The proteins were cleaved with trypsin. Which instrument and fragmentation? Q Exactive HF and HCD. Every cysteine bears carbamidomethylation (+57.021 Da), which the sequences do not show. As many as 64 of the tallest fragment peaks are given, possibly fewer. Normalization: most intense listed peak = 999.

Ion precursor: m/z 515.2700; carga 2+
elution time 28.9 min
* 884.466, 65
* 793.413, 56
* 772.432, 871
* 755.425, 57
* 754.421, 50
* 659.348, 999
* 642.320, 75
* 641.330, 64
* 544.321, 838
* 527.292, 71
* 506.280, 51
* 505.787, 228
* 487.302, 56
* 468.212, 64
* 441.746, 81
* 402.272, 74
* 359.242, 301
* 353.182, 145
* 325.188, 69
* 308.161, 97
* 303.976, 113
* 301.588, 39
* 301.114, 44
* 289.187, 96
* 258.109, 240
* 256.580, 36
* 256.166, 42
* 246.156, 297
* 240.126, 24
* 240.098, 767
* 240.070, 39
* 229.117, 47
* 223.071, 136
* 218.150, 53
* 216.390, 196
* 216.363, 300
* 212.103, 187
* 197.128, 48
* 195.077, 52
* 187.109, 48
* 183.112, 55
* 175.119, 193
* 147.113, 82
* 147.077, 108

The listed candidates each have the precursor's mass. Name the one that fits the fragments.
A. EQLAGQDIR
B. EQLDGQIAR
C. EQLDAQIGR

Candidate B. Matched b and y ions: 4 for A, 8 for B and 5 for C.

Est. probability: 99%
Explained peaks: y6 at 659.348; y7 at 772.432; y5 at 544.321; b2-H2O at 240.098; y3 at 359.242; y2 at 246.156; b2 at 258.109; y1 at 175.119; b3-H2O at 353.182; y8-H2O^2 at 441.746; y6-NH3 at 642.320; y5-NH3 at 527.292; b4-H2O at 468.212; y4 at 487.302; y7-H2O at 754.421; int LD at 229.117; int DGQ at 301.114